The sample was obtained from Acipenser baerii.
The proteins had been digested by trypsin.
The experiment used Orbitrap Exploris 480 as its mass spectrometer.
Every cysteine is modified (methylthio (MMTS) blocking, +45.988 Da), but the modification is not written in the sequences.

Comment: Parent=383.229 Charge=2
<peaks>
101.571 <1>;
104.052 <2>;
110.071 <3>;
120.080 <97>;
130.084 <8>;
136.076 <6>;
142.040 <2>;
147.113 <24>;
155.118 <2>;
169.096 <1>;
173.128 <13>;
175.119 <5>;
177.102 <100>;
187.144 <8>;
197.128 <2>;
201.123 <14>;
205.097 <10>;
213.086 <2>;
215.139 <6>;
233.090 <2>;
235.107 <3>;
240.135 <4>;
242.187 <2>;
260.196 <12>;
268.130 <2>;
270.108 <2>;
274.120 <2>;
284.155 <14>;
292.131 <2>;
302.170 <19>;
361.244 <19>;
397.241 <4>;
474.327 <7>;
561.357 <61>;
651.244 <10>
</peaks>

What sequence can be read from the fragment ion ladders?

With m/z 383.229 and charge 2+, the precursor has a neutral mass of 764.443 Da.

Reading from the C-terminal end, the y series starts at water plus a proton (19.018):
y1 147.113: +128.095 = K
y2 260.196: +113.083 = L/I
y3 361.244: +101.048 = T
y4 474.327: +113.083 = L/I
y5 561.357: +87.030 = S
Mass difference, last y ion to MH+: 204.09 = a gap consistent with F + G

b ladder (N-terminus first), start = proton (1.007):
b2 205.097: +204.090 = a gap consistent with F + G
b3 292.131: +87.034 = S

From these steps alone: (204.090 Da)SLTLK. Leu and Ile weigh the same, so both are written L.

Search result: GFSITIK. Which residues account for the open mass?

GF accounts for the 204.090 gap (calc. 204.090).
Whole peptide: calculated 764.443 Da, measured 764.443.

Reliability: 99%
Annotated peaks:
| m/z | ion |
|---|---|
| 120.080 | immonium F |
| 130.084 | y1-NH3 |
| 147.113 | y1 |
| 173.128 | internal SI-CO |
| 177.102 | a2 |
| 187.144 | internal IT-CO |
| 197.128 | internal IT-H2O |
| 201.123 | internal SI |
| 205.097 | b2 |
| 215.139 | internal IT |
| 235.107 | internal FS |
| 242.187 | y2-H2O |
| 260.196 | y2 |
| 274.120 | b3-H2O |
| 292.131 | b3 |
| 302.170 | internal SIT |
| 361.244 | y3 |
| 474.327 | y4 |
| 561.357 | y5 |